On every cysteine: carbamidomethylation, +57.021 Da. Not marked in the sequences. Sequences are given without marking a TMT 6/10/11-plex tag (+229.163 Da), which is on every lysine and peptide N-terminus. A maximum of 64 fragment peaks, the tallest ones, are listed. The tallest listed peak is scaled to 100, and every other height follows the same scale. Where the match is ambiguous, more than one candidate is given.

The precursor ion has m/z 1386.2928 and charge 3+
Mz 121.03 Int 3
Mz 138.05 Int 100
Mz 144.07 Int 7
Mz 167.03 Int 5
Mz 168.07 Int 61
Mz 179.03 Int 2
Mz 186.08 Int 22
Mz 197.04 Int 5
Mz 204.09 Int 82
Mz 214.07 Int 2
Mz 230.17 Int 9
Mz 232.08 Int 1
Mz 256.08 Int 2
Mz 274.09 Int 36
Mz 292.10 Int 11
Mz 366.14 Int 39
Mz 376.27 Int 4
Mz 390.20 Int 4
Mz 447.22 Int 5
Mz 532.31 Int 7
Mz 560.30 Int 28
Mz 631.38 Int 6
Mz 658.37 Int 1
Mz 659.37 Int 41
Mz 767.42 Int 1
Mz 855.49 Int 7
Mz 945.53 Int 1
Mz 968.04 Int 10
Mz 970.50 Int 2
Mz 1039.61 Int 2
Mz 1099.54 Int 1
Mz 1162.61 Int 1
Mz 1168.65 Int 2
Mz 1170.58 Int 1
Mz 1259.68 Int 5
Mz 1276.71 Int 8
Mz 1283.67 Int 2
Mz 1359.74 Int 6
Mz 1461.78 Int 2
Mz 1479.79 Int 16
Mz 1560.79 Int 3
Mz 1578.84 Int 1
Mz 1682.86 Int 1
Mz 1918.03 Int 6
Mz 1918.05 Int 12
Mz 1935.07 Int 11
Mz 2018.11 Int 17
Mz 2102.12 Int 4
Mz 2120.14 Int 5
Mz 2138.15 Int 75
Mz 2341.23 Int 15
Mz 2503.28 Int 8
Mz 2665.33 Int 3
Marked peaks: y1 +K = 376.27 | y4 +NYN = 767.42 | y9 = 1276.71 | b1 +C = 390.20 | b2 +G = 447.22 | b3 +L = 560.30 | b4 +V = 659.37 | b6 +PV = 855.49 | b8 +LA = 1039.61 | b9 +E = 1168.65 | y9-17 = 1259.68 | a3 = 532.31 | a4 = 631.38 | HexNAc fragment oxonium = 138.05 | HexNAc fragment oxonium = 144.07 | HexNAc-2H2O oxonium = 168.07 | HexNAc-H2O oxonium = 186.08 | HexNAc oxonium = 204.09 | NeuAc-H2O oxonium = 274.09 | NeuAc oxonium = 292.10 | HexHexNAc oxonium = 366.14 | Y0^2 = 968.04 | Y0 = 1935.07 | Y1 = 2138.15 | Y2 = 2341.23 | Y3 = 2503.28 | Y4 = 2665.33 | intact tag = 230.17
Best candidate: CGLVPVLAENYNK carrying about 2222 Da of N-glycan of unsettled composition
Conf.: probable, 90%
Measured neutral mass: 4155.857 Da

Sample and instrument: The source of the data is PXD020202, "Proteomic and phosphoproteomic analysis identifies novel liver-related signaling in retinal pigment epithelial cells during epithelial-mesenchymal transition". Sample source (organism): Homo sapiens. The sample: strain: hiPSC-derived retinal pigment epithelium (from IMR-90 fibroblast iPSCs); material: cells. The proteins had been digested by trypsin. Instrument | Q Exactive. Peaks come from MaxQuant's processed lists, in which most multiply charged fragments are given as 1+.